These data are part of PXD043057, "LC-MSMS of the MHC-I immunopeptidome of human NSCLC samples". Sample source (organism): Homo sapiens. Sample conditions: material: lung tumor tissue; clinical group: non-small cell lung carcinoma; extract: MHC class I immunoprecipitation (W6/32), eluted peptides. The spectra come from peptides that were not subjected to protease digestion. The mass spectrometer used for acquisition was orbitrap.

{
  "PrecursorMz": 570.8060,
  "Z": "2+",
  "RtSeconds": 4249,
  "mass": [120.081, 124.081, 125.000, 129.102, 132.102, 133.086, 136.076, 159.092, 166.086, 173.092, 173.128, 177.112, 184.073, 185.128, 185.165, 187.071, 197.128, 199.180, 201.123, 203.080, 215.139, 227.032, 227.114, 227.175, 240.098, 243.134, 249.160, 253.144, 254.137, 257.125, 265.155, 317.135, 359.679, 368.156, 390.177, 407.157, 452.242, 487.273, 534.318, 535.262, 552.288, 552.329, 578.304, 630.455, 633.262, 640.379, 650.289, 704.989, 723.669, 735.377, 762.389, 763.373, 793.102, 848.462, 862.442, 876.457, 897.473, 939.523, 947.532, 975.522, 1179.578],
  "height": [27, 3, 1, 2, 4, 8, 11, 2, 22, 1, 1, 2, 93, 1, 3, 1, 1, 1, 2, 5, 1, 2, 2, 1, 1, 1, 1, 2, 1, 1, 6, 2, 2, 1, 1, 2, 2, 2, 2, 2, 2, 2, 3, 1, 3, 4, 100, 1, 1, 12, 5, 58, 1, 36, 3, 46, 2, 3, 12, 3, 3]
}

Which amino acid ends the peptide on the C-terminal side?
Phenylalanine, written F.

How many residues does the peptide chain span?
Number of residues: 9.

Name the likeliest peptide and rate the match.
1. SRYQDILVF (confidence 0.99)

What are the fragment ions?
650.289: b5, 763.373: b6, 876.457: b7, 848.462: a7, 120.081: imm F, 166.086: y1, 947.532: a8, 735.377: a6, 136.076: imm Y, 265.155: y2, 633.262: b5-NH3, 975.522: b8, 535.262: b4, 227.114: b2-NH3, 897.473: y7, 407.157: int. YQD, 317.135: b5-NH3²⁺, 199.180: int. IL-CO, 227.175: int. IL, 390.177: b3-NH3

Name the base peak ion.
m/z 650.289 is identified as b5, representing the first 5 residues (SRYQD), charge 1+.

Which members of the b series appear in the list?
b4, b5, b6, b7 and b8.